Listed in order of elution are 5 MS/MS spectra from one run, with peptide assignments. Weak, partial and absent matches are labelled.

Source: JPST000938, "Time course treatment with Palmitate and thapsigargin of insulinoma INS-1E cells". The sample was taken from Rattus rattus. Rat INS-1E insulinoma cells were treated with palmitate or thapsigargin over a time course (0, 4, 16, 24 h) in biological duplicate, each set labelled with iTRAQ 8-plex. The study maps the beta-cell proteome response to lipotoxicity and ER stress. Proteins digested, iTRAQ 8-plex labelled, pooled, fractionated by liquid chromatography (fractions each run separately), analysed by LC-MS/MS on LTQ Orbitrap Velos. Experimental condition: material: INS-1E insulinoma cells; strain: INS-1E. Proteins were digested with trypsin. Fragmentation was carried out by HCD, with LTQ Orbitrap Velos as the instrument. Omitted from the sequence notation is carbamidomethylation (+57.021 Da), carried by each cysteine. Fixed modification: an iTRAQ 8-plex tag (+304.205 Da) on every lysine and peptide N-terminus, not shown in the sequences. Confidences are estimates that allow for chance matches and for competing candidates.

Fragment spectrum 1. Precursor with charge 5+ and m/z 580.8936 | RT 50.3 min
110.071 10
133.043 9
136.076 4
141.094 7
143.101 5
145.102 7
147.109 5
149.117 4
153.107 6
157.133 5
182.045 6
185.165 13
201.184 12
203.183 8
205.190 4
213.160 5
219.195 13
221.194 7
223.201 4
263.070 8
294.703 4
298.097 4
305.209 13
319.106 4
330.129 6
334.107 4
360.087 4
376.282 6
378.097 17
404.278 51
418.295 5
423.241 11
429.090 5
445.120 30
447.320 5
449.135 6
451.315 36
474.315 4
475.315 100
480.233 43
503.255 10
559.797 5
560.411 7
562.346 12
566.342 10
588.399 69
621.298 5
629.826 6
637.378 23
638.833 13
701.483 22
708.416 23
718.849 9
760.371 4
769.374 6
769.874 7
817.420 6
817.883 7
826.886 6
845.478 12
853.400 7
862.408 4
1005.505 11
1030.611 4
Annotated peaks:
y1 451.315
y2 566.342
y3 637.378
y4 708.416
y5 845.478
y5²⁺ 423.241
y6 1005.505
y6²⁺ 503.255
y7²⁺ 559.797
y9²⁺ 638.833
y10²⁺ 718.849
y11²⁺ 769.374
y12²⁺ 826.886
y13²⁺ 862.408
b1 404.278
b2 475.315
b3 588.399
b4 701.483
b7 1030.611
y9-H2O²⁺ 629.826
y11-H2O²⁺ 760.371
y12-H2O²⁺ 817.883
y13-H2O²⁺ 853.400
a1 376.282
a2 447.320
a3 560.411
int(LV-CO) 185.165
int(LV) 213.160
int(DM[+15.9949]) 263.070
int(CH) 298.097
int(TCG) 319.106
int(VDD) 330.129
int(DM[+15.9949]A) 334.107
int(DDM[+15.9949]) 378.097
int(DDM[+15.9949]A) 449.135
immonium H 110.071
immonium C(cam) 133.043
whole tag 305.209
y11²⁺ isotope 769.874
Sequences that fit: {"VAILVDDM[+15.9949]ADTCGTICHAADK": "99%"}
Mods: oxidation on M8
Matched intensity: 73%
Order not shown by the fragments: V5-D7, G13-T14

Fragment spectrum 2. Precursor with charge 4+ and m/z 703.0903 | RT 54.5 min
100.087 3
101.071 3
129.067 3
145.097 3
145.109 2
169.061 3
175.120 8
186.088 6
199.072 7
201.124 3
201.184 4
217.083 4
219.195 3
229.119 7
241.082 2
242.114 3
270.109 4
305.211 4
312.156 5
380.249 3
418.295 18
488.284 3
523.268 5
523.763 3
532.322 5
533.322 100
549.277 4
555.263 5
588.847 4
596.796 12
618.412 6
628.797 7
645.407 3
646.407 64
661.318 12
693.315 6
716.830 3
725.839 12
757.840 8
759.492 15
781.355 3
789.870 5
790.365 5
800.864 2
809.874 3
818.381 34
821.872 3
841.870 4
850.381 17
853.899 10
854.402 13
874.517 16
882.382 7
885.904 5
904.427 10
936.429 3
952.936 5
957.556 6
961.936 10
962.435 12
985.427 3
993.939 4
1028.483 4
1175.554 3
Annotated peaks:
y1 175.120
y14²⁺ 882.382
b1 418.295
b2 533.322
b3 646.407
b4 759.492
b5 874.517
y4-CH4SO 549.277
y14-CH4SO²⁺ 850.381
b6-H2O 957.556
a3 618.412
int(AG) 129.067
int(GQ) 186.088
int(DT-H2O) 199.072
int(DI-CO) 201.124
int(DT) 217.083
int(DI) 229.119
immonium Q 101.071
whole tag 305.211
Sequences that fit: {"LDILDTAGQEEFGAM[+15.9949]REQYM[+15.9949]R": "90%"}
Mods: oxidation on M15 and oxidation on M20
Matched intensity: 53%
Order not shown by the fragments: T6-A7, G8-M20

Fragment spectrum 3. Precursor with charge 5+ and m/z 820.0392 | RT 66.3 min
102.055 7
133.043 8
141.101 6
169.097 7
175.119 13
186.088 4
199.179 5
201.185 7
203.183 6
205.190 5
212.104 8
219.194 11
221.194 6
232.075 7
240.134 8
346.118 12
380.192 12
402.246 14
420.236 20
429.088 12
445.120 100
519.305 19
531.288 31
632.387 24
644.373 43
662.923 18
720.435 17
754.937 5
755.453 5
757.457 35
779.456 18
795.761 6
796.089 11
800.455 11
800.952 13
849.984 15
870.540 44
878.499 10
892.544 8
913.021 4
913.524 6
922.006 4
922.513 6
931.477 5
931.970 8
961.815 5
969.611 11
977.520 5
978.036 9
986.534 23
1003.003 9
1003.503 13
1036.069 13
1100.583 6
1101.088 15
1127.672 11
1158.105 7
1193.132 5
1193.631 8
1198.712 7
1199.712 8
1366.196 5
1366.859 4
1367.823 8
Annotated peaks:
y1 175.119
y3 402.246
y4 531.288
y5 644.373
y6 757.457
y7 870.540
y8 969.611
y10 1127.672
y11 1198.712
b1 420.236
b2 519.305
b3 632.387
b4 779.456
b5 892.544
b6²⁺ 662.923
b7²⁺ 720.435
b8²⁺ 800.455
b9²⁺ 849.984
b10²⁺ 878.499
b11²⁺ 922.006
b12²⁺ 986.534
b13²⁺ 1036.069
b14²⁺ 1100.583
b16²⁺ 1193.132
b11-H2O²⁺ 913.021
b12-H2O²⁺ 977.520
b12-NH3²⁺ 978.036
int(PA-CO) 141.101
int(PA) 169.097
int(NA) 186.088
int(NP) 212.104
int(AC) 232.075
int(PAA) 240.134
int(NAC) 346.118
immonium E 102.055
immonium C(cam) 133.043
b8²⁺ isotope 800.952
b11-H2O²⁺ isotope 913.524
b11²⁺ isotope 922.513
b14²⁺ isotope 1101.088
b16²⁺ isotope 1193.631
y11 isotope 1199.712
Sequences that fit: {"DVLFLKDCVGSEVENACANPAAGTVILLENLR": "99%"}
Mods: only the fixed ones
Matched intensity: 69%
Order not shown by the fragments: N15-A16, C17-A21, G23-T24, N30-L31

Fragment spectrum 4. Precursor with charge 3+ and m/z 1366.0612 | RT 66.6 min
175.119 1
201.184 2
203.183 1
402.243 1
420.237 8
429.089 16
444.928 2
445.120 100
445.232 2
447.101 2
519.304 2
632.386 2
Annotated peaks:
y1 175.119
y3 402.243
b1 420.237
b2 519.304
b3 632.386
Sequences that fit: {"DVLFLKDCVGSEVENACANPAAGTVILLENLR": "60%"}

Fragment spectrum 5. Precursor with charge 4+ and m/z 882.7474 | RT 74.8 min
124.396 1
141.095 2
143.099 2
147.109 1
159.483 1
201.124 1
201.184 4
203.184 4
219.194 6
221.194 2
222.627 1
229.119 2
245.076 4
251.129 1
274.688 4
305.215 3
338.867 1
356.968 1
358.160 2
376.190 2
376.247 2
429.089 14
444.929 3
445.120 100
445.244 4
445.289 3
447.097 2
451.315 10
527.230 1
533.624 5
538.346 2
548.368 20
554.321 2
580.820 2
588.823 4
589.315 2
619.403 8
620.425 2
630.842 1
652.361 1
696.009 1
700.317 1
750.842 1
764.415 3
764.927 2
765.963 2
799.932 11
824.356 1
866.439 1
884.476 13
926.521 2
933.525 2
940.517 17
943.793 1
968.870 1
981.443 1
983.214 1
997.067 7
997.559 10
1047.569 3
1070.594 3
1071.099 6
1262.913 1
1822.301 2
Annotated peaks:
y1 451.315
y2 548.368
y2²⁺ 274.688
y3 619.403
b1 376.247
b3 652.361
b8²⁺ 764.415
b9²⁺ 799.932
b12²⁺ 940.517
b13²⁺ 997.067
b14²⁺ 1070.594
int(IDE) 358.160
int(FID) 376.190
whole tag 305.215
b8²⁺ isotope 764.927
b13²⁺ isotope 997.559
b14²⁺ isotope 1071.099
Sequences that fit: {"AFEEAEKNAPAIIFIDELDAIAPK": "90%"}
Mods: only the fixed ones
Matched intensity: 33%
Order not shown by the fragments: F2-E3, E4-N8, P10-I12, I15-I21